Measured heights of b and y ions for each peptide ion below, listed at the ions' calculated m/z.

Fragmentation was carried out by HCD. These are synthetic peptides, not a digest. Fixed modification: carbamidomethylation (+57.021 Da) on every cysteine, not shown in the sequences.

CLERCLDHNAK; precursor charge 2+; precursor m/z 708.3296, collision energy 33
147.113 15 y1
218.150 13 y2
274.122 8 b2
332.193 37 y3
469.252 50 y4
542.737 47 b8(2+)
559.266 6 b4
584.279 8 y5
599.758 99 b9(2+)
635.277 46 b10(2+)
832.380 11 b6
947.407 100 b7
1084.466 22 b8
1198.509 6 b9

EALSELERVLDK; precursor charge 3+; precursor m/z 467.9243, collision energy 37
147.113 81 y1
201.087 14 b2
262.140 58 y2
315.700 7 y5(2+)
375.224 14 y3
380.222 5 y6(2+)
436.764 41 y7(2+)
474.292 8 y4
501.285 24 y8(2+)
544.801 100 y9(2+)
601.343 14 y10(2+)
630.393 28 y5
759.436 44 y6
872.520 62 y7
1001.563 13 y8
1088.595 25 y9

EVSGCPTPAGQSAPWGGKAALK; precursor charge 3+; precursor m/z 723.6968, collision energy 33
147.113 8 y1
229.118 19 b2
260.197 6 y2
316.150 3 b3
331.234 6 y3
402.271 10 y4
464.274 24 y9(2+)
499.793 2 y10(2+)
530.366 4 y5
533.202 5 b5
543.309 2 y11(2+)
587.388 5 y6
635.849 6 y13(2+)
644.409 24 y7
671.367 3 y14(2+)
719.894 100 y15(2+)
731.303 3 b7
770.418 12 y16(2+)
818.944 44 y17(2+)
830.488 13 y8
898.959 5 y18(2+)
927.541 83 y9
970.986 7 y20(2+)
998.578 13 y10
1085.610 20 y11
1213.669 4 y12
1270.690 14 y13
1341.727 6 y14
1438.780 20 y15
1539.828 2 y16
1636.881 1 y17